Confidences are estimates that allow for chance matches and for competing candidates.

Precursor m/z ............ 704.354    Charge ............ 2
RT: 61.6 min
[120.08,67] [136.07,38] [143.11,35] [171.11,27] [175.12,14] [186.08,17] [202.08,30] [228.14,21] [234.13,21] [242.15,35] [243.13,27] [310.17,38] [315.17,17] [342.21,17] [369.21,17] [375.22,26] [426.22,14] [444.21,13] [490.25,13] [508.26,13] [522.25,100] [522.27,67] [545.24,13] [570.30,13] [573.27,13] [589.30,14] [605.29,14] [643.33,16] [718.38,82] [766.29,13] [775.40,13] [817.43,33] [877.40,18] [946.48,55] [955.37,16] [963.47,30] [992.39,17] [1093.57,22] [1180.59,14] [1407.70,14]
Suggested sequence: SGGLFEVPVPDYK - secure
Explained intensity: 47%
Explained peaks:
| m/z | ion |
|---|---|
| 522.25 | y4 |
| 718.38 | y6 |
| 120.08 | imm. F |
| 946.48 | y8 |
| 136.07 | imm. Y |
| 310.17 | y2 |
| 817.43 | y7 |
| 202.08 | b3 |
| 1093.57 | y9 |
| 315.17 | b4 |
| 1407.70 | prec |
| 573.27 | b6-H2O |

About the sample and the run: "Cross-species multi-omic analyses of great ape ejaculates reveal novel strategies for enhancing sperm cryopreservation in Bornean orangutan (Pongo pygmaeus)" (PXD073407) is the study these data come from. Organisms in this study: Pan troglodytes and Pongo pygmaeus. Sample conditions: material: sperm cells. Proteins were subjected to digestion with trypsin. What were the spectra measured on? Orbitrap Fusion.